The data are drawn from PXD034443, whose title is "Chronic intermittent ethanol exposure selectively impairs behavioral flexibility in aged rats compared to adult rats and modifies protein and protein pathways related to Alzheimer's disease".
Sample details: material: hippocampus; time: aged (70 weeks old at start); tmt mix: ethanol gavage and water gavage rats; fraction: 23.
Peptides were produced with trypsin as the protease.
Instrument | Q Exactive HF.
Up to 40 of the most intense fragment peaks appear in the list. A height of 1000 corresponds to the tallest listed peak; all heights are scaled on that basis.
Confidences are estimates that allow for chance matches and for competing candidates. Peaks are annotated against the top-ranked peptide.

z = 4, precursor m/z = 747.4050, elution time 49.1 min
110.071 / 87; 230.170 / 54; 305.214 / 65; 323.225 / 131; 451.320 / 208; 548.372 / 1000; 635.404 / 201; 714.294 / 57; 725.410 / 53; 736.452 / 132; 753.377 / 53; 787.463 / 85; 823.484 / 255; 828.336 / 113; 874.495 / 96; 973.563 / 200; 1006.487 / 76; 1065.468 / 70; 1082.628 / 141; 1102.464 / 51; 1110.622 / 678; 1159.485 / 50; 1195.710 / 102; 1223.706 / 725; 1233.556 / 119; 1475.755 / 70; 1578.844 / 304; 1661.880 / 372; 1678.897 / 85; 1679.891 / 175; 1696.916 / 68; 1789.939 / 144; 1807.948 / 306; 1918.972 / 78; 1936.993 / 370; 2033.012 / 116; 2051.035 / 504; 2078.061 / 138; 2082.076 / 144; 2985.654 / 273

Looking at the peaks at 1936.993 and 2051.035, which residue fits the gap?
It works out to 114.042, which fits asparagine (N) (residue mass 114.043).

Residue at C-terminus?
Lysine, symbol K.

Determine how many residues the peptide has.
The peptide is 22 residues long.

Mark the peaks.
{"110.071": "imm(H)", "305.214": "whole tag", "451.320": "y1", "548.372": "y2", "635.404": "y3", "714.294": "PEETQE internal", "725.410": "b11^2", "736.452": "y4", "823.484": "y5", "874.495": "b6", "973.563": "b7", "1082.628": "a8", "1110.622": "b8", "1195.710": "a9", "1223.706": "b9", "1578.844": "b12", "1661.880": "b13-H2O", "1679.891": "b13", "1789.939": "b14-H2O", "1807.948": "b14", "1918.972": "b15-H2O", "1936.993": "b15", "2033.012": "b16-H2O", "2051.035": "b16"}

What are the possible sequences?
[TMTpro]-PGSSQLVHIPEETQENISTSPK[TMTpro], 0.99